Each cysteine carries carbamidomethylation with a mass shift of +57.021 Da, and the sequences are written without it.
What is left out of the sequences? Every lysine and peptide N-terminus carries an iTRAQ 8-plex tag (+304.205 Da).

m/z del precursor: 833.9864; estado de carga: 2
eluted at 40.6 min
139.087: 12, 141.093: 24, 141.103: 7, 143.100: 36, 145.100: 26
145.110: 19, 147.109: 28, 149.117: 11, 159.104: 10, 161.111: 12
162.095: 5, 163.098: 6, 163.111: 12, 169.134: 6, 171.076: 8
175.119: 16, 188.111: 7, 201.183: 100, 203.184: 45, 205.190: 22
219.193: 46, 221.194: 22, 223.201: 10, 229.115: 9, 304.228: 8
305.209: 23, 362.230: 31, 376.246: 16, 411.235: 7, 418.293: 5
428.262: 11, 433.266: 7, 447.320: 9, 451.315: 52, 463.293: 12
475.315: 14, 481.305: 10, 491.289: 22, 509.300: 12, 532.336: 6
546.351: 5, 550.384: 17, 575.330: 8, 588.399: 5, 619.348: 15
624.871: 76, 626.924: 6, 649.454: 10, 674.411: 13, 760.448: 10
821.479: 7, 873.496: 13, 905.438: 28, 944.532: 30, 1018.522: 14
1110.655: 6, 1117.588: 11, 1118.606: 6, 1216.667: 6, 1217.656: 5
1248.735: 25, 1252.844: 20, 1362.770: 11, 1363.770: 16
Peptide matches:
#1 WQGNDIVVK | 99%
Mods: only the fixed ones
Precursor mass error: -4.9 ppm
Intensity explained: 19%
Bonds covered: 6 of 8
Protein match: Scaffold protein ILK (ILK, Q13418)
Precursor neutral mass: 1665.958 Da
Residues the ladder does not order: G3-D5
Marked peaks: 305.209 = intact tag, 451.315 = y1, 463.293 = a1, 491.289 = b1, 550.384 = y2, 619.348 = b2, 649.454 = y3, 905.438 = b5, 1018.522 = b6, 1117.588 = b7, 1216.667 = b8

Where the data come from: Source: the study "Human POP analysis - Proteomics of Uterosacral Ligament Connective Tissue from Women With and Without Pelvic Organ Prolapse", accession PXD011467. In terms of species, the sample is from Homo sapiens. Cleaved with trypsin. The mass spectrometer used for acquisition was Q Exactive.